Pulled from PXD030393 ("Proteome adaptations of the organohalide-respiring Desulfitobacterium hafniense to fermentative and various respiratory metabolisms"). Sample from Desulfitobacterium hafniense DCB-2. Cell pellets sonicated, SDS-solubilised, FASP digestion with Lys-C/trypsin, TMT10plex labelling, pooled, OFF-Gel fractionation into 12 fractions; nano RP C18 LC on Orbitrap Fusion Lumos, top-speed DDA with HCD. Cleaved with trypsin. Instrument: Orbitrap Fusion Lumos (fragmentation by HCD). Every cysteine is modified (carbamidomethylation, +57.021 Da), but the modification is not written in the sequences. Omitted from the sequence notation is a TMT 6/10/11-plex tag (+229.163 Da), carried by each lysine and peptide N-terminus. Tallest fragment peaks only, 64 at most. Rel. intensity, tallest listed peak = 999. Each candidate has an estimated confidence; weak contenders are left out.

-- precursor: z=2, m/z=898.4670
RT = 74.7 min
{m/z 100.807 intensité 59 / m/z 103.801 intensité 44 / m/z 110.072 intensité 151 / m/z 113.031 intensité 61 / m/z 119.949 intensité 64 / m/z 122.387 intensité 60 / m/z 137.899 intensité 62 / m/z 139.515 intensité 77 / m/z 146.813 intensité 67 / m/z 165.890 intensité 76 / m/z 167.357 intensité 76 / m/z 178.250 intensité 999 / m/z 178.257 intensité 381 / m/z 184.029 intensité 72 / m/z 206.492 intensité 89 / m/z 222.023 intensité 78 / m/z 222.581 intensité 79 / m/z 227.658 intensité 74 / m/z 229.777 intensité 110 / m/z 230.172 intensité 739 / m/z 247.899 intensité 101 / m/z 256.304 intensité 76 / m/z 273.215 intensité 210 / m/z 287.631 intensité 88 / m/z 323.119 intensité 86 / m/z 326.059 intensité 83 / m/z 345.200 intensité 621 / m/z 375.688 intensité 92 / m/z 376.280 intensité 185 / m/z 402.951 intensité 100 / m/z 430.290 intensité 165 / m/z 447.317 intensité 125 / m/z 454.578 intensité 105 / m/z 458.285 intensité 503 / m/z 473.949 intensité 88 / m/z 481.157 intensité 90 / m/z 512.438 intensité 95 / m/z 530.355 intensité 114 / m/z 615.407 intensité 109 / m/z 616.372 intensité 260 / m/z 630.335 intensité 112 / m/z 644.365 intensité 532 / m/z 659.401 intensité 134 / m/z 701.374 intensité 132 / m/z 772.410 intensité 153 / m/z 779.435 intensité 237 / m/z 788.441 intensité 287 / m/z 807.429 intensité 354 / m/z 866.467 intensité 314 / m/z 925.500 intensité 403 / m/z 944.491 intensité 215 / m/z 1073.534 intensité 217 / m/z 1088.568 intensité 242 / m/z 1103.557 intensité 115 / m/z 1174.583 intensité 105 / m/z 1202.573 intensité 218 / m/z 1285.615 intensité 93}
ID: DLWYHEEM[Oxidation]AK
Match probability: 0.99
Alternative assignments: none close
Mass error: +9.9 ppm
Share of listed intensity explained: 59%
Bond coverage: 9 of 9
Species: Desulfitobacterium hafniense
Annotation:
{m/z 100.807 intensité 59 ? / m/z 103.801 intensité 44 ? / m/z 110.072 intensité 151 imm(H) / m/z 113.031 intensité 61 ? / m/z 119.949 intensité 64 ? / m/z 122.387 intensité 60 ? / m/z 137.899 intensité 62 ? / m/z 139.515 intensité 77 ? / m/z 146.813 intensité 67 ? / m/z 165.890 intensité 76 ? / m/z 167.357 intensité 76 ? / m/z 178.250 intensité 999 ? / m/z 178.257 intensité 381 ? / m/z 184.029 intensité 72 ? / m/z 206.492 intensité 89 ? / m/z 222.023 intensité 78 ? / m/z 222.581 intensité 79 ? / m/z 227.658 intensité 74 ? / m/z 229.777 intensité 110 ? / m/z 230.172 intensité 739 intact tag / m/z 247.899 intensité 101 ? / m/z 256.304 intensité 76 ? / m/z 273.215 intensité 210 ? / m/z 287.631 intensité 88 ? / m/z 323.119 intensité 86 ? / m/z 326.059 intensité 83 ? / m/z 345.200 intensité 621 b1 / m/z 375.688 intensité 92 ? / m/z 376.280 intensité 185 y1 / m/z 402.951 intensité 100 ? / m/z 430.290 intensité 165 a2 / m/z 447.317 intensité 125 y2 / m/z 454.578 intensité 105 ? / m/z 458.285 intensité 503 b2 / m/z 473.949 intensité 88 ? / m/z 481.157 intensité 90 ? / m/z 512.438 intensité 95 ? / m/z 530.355 intensité 114 y3-CH4SO / m/z 615.407 intensité 109 ? / m/z 616.372 intensité 260 a3 / m/z 630.335 intensité 112 ? / m/z 644.365 intensité 532 b3 / m/z 659.401 intensité 134 y4-CH4SO / m/z 701.374 intensité 132 ? / m/z 772.410 intensité 153 ? / m/z 779.435 intensité 237 a4 / m/z 788.441 intensité 287 y5-CH4SO / m/z 807.429 intensité 354 b4 / m/z 866.467 intensité 314 precursor-CH4SO 2+ / m/z 925.500 intensité 403 y6-CH4SO / m/z 944.491 intensité 215 b5 / m/z 1073.534 intensité 217 b6 / m/z 1088.568 intensité 242 y7-CH4SO / m/z 1103.557 intensité 115 ? / m/z 1174.583 intensité 105 a7 / m/z 1202.573 intensité 218 b7 / m/z 1285.615 intensité 93 b8-CH4SO}